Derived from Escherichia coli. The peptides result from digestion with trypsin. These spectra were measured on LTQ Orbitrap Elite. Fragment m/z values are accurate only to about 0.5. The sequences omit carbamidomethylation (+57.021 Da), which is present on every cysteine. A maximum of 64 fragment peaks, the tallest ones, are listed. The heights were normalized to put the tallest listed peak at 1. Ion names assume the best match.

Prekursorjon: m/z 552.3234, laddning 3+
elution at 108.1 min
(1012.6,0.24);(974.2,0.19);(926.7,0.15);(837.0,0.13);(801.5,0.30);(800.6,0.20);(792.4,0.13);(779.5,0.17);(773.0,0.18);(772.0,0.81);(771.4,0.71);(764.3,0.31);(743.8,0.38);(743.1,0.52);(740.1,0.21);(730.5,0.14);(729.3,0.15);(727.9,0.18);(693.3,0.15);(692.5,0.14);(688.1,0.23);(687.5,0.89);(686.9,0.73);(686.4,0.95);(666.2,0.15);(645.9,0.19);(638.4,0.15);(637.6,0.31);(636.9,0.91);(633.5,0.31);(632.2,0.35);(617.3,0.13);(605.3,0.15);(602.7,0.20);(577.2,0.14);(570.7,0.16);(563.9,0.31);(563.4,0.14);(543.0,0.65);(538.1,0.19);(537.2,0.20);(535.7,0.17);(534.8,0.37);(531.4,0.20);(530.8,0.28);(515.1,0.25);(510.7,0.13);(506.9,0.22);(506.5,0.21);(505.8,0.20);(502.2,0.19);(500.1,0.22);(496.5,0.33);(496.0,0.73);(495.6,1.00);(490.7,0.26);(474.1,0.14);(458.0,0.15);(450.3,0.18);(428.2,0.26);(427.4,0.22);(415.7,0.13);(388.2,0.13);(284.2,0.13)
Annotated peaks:
mz,ion
284.2,b3
388.2,y3
428.2,b8++
496.0,y13+++
505.8,y9++
563.4,y10++
636.9,y11++
686.4,y12++
729.3,y6
743.1,y13++
771.4,y14++
800.6,y7
926.7,b9
Leading candidate: LGIVM(+15.99)DPIANINIKK, 0.99
PTMs: oxidation on M5
Elemental formula: C74H131N19O21S
Monoisotopic mass: 1653.9488 Da
Mass error: -0.2 ppm
Bonds covered: 9 of 14
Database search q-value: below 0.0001
Source protein: Glutathione synthetase (gshB, P58578)